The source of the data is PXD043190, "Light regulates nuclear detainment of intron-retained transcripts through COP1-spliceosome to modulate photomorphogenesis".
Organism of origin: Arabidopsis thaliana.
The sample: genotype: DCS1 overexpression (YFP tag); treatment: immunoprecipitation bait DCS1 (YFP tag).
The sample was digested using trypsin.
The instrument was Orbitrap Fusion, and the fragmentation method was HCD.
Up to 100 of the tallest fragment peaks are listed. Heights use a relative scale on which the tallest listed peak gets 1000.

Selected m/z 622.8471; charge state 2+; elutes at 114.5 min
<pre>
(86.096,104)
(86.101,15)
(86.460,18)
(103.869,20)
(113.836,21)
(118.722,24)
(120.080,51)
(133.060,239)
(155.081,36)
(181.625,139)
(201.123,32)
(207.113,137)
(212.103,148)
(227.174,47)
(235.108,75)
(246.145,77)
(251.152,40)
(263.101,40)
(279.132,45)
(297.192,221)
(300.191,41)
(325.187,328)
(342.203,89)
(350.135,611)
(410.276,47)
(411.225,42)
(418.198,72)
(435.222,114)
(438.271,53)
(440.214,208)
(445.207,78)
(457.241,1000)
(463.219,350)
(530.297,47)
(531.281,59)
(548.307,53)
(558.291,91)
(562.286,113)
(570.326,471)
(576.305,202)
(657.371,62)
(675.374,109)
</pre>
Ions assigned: y1+ 133.060, y2+ 246.145, y5+ 457.241, y6+ 570.326, b2+ 235.108, b3+ 350.135, b4+ 463.219, b5+ 576.305, b6+ 675.374, y5-NH3+ 440.214, b4-H2O+ 445.207, b5-H2O+ 558.291, a2+ 207.113, a4+ 435.222, a5+ 548.307, PG internal 155.081, PGG internal 212.103, LI internal 227.174, FD internal 263.101, LPGG internal 325.187, DLI internal 342.203, immonium L/I 86.096, immonium F 120.080
Best match: SFDLIVLPGGLN [near certain]
Modified residues: none
Monoisotopic mass: 1243.6812 Da
Precursor error: -1.3 ppm
Bond coverage: 8 of 11
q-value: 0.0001
Neutral mass: 1243.680 Da
Termini: one end was not made by the enzyme
Order not fixed by the main ion series: S1-F2, P8-G10